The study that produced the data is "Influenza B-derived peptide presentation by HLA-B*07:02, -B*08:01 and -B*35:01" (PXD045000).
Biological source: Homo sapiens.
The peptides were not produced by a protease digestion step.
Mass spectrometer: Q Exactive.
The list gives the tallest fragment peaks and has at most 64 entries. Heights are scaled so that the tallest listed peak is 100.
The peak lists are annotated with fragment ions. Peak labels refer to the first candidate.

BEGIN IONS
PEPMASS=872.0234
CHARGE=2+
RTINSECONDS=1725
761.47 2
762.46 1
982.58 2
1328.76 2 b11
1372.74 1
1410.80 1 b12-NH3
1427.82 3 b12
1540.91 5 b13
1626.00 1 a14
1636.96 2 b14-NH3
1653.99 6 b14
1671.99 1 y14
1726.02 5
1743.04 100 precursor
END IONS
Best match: ARNFERNKAIKVIIA (prob. 90%)
Modifications: none
Formula: C78H135N25O20
Calculated mass: 1742.0315 Da
Backbone bonds with an ion: 5 of 14
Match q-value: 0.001
Protein match: C-C chemokine receptor type 7 (CCR7, P32248)
Taxon: Homo sapiens
Order not shown by the fragments: R2-K11